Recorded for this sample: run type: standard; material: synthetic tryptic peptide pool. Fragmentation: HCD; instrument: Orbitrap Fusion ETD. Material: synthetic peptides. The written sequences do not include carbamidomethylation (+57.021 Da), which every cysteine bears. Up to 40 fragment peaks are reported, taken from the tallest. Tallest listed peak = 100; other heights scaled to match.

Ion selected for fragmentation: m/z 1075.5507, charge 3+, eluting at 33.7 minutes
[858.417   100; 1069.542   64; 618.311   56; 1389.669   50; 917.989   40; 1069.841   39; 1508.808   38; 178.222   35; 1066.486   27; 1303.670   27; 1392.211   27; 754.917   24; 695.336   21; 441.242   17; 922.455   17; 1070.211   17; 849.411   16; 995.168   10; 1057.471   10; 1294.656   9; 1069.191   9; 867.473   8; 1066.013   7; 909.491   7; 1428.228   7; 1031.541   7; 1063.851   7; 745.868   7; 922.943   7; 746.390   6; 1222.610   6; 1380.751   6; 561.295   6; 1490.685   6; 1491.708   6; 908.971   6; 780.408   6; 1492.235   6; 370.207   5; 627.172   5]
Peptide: LQQAPNQPKIYVQPQTPQSQMSLPASSEK picked at isotope +1
P(correct): 90%
Modifications: none
Intensity explained: 76%
Cleavages seen: 9 of 28
Observed mass: 3223.630 Da (M+1 peak)
Annotated peaks: 618.311 = y6+ | 1389.669 = y13+ | 695.336 = y13++ | 1490.685 = y14+ | 745.868 = y14++ | 858.417 = y16++ | 922.455 = y17++ | 1222.610 = y22++ | 1392.211 = y25++ | 1491.708 = y27++ | 370.207 = b3+ | 441.242 = b4+ | 780.408 = b7+ | 1380.751 = b12+ | 1508.808 = b13+ | 754.917 = b13++ | 867.473 = b15++ | 917.989 = b16++ | 1303.670 = b23++ | 849.411 = y16-H2O++ | 746.390 = b13-NH3++ | 908.971 = b16-H2O++ | 909.491 = b16-NH3++ | 1294.656 = b23-H2O++ | 1069.191 = prec-H2O+++ | 1069.542 = prec-NH3+++ | 922.943 = y17++ isotope